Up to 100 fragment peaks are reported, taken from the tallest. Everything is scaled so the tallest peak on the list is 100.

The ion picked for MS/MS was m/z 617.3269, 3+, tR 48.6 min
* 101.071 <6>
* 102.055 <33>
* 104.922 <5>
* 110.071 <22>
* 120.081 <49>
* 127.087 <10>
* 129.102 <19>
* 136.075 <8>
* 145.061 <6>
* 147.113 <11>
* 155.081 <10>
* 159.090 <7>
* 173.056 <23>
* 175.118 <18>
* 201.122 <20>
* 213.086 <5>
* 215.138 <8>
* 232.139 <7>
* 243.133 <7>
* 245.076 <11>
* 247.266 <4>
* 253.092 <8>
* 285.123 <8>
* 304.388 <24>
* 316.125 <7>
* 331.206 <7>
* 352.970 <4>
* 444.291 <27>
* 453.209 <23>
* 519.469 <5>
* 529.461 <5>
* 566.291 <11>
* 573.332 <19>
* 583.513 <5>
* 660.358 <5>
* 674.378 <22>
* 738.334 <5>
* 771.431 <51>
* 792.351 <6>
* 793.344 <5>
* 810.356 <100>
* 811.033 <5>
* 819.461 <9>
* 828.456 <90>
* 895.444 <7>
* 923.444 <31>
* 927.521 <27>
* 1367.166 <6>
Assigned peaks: [(102.055, "immonium E"), (110.071, "immonium H"), (127.087, "int GP-CO"), (155.081, "int GP"), (175.118, "y(1)"), (201.122, "int SI"), (215.138, "int LE-CO"), (232.139, "y(2)"), (243.133, "int LE"), (245.076, "int ED"), (253.092, "b(2)"), (331.206, "y(3)"), (444.291, "y(4)"), (453.209, "b(4)"), (566.291, "b(5)"), (573.332, "y(5)"), (674.378, "y(6)"), (771.431, "y(7)"), (792.351, "b(7)-H2O"), (810.356, "b(7)"), (828.456, "y(8)"), (895.444, "a(8)"), (923.444, "b(8)"), (927.521, "y(9)")]
Top hit: HDSILEDIVGPTEIVGR
Posterior probability: 99%
Mods: none; Molecular formula: C80H132N22O28; Backbone bonds with an ion: 13 of 16; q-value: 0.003; Precursor neutral mass: 1848.959 Da; Specificity: one end was not made by the enzyme

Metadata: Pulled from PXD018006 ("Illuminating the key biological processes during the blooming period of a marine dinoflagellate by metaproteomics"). The origin of the sample is Prorocentrum donghaiense. The sample: material: cells (field phytoplankton); setting: coastal sea, dinoflagellate bloom area; extract: tryptic peptides, high-pH reversed-phase fraction. The digest was prepared with trypsin. Spectra were recorded on Q Exactive HF using HCD fragmentation.